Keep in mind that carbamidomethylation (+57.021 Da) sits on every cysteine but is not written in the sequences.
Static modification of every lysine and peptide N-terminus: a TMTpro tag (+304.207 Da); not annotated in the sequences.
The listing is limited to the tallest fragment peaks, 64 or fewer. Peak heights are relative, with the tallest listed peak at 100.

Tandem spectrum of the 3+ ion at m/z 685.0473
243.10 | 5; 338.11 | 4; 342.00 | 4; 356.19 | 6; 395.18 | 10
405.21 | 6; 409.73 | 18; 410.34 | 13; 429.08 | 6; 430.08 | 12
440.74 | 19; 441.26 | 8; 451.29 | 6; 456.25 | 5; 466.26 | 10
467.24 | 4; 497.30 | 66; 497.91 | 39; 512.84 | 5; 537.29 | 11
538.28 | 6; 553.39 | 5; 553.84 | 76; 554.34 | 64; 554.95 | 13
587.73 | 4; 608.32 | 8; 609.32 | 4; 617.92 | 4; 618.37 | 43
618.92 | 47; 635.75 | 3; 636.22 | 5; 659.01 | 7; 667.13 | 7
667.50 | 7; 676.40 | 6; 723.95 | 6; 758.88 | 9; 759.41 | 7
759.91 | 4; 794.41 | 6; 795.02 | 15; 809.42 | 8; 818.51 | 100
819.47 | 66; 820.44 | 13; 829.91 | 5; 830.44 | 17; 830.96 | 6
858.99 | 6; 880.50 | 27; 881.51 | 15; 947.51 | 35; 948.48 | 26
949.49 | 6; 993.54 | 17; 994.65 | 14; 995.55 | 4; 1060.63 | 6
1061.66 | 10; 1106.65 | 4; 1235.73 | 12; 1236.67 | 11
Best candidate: EDFIALLEPIAAAGYR
ID confidence: confident
Modifications: only the fixed ones
Elemental formula: C89[13C]7H150N20[15N]2O27
Monoisotopic mass: 2052.1216 Da
Protein: N-formylglutamate deformylase (KY5_5272c, A0A291QEQ9)
Protein positions: 53-68
Observed mass: 2052.120 Da
Residues whose order the peaks leave open: E1-I4, Y15-R16
Matched peaks: [(818.51, "y8"), (553.84, "b7^2"), (819.47, "y8 isotope"), (497.30, "b6^2"), (618.37, "b8^2"), (947.51, "y9"), (880.50, "b5"), (948.48, "y9 isotope"), (440.74, "b5^2"), (409.73, "y8^2"), (993.54, "b6"), (830.44, "b13^2"), (881.51, "b5 isotope"), (1235.73, "b8"), (537.29, "y5"), (1236.67, "b8 isotope"), (466.26, "y4"), (395.18, "y3"), (758.88, "b11^2"), (608.32, "y6"), (809.42, "b4"), (667.13, "b9^2"), (1060.63, "y10"), (794.41, "b12^2"), (467.24, "y4 isotope"), (338.11, "y2"), (1106.65, "b7")]

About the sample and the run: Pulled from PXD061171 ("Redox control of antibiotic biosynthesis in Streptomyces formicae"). Organism of origin: Streptomyces formicae. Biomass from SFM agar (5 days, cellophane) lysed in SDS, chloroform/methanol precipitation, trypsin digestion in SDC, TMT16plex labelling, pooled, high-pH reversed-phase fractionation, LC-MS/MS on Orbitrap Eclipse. Recorded for this sample: material: whole-cell biomass; medium: SFM agar; time: 5 days growth. Digestion: trypsin. Which instrument and fragmentation? Orbitrap Eclipse and CID. Fragments were measured at unit resolution, so match them within 0.5 m/z.